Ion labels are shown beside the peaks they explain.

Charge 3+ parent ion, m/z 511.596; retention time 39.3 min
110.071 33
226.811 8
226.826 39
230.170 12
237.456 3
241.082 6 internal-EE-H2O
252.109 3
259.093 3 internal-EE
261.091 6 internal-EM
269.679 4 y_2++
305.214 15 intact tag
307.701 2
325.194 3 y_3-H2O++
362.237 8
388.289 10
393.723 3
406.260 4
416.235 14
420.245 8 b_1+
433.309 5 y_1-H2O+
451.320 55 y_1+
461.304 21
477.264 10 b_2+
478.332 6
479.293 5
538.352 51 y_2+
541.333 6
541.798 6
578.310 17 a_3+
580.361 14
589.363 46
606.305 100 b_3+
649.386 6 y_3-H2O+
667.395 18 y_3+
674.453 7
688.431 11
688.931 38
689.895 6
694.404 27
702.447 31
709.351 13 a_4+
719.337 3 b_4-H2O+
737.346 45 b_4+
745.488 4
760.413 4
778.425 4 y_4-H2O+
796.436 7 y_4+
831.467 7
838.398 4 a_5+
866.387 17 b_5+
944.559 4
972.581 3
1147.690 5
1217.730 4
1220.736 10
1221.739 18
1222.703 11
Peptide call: (tmtpro)-DGEMEESK(tmtpro)
Reliability: 0.99
Mods: a TMTpro tag on the N-terminus and a TMTpro tag on K8; Theoretical neutral mass: 1531.7685 Da; Share of listed intensity explained: 48%; Cleavages seen: 7 of 7; Neutral mass: 1531.766 Da; Stretches of unproven order: none
Probably mixed in: (tmtpro)-GVQLHNEK(tmtpro) [z=3] - b_2+ 461.304, y_2+ 580.361, b_3+ 589.363, y_3+ 694.404, b_4+ 702.447, y_4+ 831.467

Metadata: For digestion, trypsin was used. These spectra were measured on Orbitrap Fusion Lumos.